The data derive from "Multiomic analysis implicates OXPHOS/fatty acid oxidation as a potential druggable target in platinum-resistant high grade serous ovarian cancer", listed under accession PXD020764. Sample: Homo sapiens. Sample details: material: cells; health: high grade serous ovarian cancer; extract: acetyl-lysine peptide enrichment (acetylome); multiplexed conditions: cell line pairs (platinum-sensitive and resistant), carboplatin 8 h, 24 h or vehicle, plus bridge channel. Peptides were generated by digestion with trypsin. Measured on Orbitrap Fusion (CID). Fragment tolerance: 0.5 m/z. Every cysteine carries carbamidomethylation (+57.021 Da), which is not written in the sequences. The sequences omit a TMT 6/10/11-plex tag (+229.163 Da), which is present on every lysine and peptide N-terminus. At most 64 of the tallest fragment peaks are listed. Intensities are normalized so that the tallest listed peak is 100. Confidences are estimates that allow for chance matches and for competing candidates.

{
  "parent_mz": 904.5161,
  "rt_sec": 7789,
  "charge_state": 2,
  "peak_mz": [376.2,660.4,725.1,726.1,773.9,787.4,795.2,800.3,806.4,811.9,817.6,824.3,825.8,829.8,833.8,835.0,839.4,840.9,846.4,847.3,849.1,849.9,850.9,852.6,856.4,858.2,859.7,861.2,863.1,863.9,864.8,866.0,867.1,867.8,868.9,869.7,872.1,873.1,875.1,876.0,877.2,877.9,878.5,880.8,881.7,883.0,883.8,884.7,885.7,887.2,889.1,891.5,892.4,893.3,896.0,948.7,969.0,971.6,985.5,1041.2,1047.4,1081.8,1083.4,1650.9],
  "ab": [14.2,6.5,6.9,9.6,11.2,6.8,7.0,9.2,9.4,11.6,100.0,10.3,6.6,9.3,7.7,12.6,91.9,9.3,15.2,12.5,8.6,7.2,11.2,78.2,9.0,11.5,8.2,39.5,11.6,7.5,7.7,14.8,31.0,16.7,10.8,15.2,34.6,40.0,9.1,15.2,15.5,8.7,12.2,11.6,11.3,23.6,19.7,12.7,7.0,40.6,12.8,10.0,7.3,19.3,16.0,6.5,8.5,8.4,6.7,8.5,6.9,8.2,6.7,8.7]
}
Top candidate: DTLTYFIYSVK, strong, 90%
PTMs: only the fixed ones
Molecular formula: C81[13C]8H136N14[15N]2O23
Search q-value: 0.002
Protein match: Histone deacetylase complex subunit SAP30 (SAP30, O75446)
Position in protein: 195-205
Organism: Homo sapiens
Order taken from the database: D1-T4, F6-I7, Y8-V10
Identified fragments: 376.2 y1; 660.4 b4; 985.5 y6; 1083.4 b7